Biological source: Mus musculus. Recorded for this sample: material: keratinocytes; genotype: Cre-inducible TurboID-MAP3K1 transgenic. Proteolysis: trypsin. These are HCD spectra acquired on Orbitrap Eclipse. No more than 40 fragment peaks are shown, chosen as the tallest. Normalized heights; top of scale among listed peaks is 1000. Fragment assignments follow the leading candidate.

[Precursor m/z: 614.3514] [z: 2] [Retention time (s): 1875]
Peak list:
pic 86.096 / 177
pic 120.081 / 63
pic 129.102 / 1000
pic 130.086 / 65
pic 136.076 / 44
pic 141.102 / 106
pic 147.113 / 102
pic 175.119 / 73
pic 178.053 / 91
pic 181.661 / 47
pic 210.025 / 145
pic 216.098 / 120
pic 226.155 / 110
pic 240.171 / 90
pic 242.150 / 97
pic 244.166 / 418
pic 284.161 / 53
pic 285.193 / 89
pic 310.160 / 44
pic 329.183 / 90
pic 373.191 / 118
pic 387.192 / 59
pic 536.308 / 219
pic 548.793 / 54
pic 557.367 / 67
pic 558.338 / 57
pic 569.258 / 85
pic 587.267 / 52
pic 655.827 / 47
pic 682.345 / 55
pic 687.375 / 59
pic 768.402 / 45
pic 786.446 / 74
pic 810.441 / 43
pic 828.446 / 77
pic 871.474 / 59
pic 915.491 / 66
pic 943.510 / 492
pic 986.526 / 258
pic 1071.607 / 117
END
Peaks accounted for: 129.102 a1; 943.510 y9; 244.166 y2; 536.308 y10++; 86.096 immonium L/I; 1071.607 y10; 226.155 y2-H2O; 147.113 y1; 285.193 b2; 557.367 y5; 130.086 y1-NH3
ID: (cam)-VKGDVDISLPK (0.85)
Calculated monoisotopic mass: 1226.6871 Da
Explained intensity: 56%
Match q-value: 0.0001
Observed mass: 1226.688 Da
Stretches of unproven order: G3-D6, I7-L9